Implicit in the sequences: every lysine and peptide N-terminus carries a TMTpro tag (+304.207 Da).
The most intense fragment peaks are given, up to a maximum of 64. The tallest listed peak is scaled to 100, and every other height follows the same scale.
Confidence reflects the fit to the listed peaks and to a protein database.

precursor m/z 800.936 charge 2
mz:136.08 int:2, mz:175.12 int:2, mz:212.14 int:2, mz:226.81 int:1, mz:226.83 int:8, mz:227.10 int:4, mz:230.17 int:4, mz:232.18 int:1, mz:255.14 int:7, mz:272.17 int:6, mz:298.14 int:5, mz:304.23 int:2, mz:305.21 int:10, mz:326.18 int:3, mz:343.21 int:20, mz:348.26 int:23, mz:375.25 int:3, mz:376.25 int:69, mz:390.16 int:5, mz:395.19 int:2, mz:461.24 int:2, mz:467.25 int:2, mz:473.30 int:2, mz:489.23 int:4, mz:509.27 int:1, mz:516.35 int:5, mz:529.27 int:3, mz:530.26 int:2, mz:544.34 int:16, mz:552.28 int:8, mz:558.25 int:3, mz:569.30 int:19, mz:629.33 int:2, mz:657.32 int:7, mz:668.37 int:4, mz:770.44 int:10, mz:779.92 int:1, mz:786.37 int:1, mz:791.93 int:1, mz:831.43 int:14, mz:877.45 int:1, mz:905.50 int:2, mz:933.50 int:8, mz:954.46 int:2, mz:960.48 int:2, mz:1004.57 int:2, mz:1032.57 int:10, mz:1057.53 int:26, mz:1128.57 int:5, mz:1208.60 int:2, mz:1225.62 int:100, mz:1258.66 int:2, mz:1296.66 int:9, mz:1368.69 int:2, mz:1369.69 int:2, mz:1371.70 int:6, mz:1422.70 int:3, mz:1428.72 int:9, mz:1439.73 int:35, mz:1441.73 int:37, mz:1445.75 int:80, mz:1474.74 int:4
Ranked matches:
  APAPEYVPEAPR 0.99
Elemental formula: C67[13C]7H114N16[15N]2O21; Matched intensity: 65%; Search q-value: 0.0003; Observed mass: 1599.857 Da; Order not shown by the fragments: P8-E9
Assignments: [(1225.62, "y11"), (376.25, "b1"), (1057.53, "y9"), (348.26, "a1"), (343.21, "y3"), (569.30, "y5"), (544.34, "b3"), (831.43, "y7"), (1032.57, "b7"), (305.21, "cleaved tag"), (770.44, "b5"), (933.50, "b6"), (552.28, "y5-NH3"), (255.14, "y2-NH3"), (657.32, "int. PAPEYV"), (272.17, "y2"), (390.16, "int. PEY"), (1128.57, "y10"), (298.14, "int. APE"), (516.35, "a3"), (489.23, "int. PEYV"), (227.10, "int. PE"), (668.37, "y6"), (558.25, "int. PAPEY"), (529.27, "y9^2+"), (326.18, "y3-NH3"), (473.30, "b2"), (1004.57, "a7"), (960.48, "y8"), (905.50, "a6"), (136.08, "imm(Y)"), (1258.66, "b9"), (1208.60, "y11-NH3"), (175.12, "y1"), (395.19, "int. PAPE"), (791.93, "prec-H2O^2+")]

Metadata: The peptides come from proteins digested with trypsin. Spectra from Orbitrap Fusion Lumos.